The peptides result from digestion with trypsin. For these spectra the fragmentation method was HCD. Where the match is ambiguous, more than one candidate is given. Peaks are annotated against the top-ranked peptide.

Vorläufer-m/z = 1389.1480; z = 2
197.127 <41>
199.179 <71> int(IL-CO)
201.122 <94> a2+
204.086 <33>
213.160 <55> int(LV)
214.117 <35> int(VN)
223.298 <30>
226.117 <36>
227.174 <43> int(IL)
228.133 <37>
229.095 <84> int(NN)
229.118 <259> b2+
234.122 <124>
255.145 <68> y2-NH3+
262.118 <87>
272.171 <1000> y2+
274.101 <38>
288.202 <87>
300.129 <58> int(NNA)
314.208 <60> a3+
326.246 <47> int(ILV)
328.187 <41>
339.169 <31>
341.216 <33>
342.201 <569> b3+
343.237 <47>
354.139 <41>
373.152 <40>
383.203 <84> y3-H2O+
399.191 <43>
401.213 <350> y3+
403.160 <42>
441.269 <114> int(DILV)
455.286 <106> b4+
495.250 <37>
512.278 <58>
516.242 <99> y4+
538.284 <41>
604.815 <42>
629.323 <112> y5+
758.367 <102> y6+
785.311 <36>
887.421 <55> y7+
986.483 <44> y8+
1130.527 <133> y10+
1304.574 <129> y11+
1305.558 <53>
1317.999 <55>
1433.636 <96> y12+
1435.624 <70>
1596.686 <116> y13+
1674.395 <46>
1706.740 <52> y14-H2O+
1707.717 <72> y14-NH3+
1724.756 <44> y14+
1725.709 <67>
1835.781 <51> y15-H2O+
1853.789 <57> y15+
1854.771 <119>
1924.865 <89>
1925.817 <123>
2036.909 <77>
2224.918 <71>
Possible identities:
* IDILVNNAAEQYEC[Propionamide]GSVEEIDEPR (good, 90%)
Molecular formula: C117H185N31O45S
Precursor error: -1.7 ppm
Bond coverage: 16 of 23
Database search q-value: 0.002
Measured neutral mass: 2776.281 Da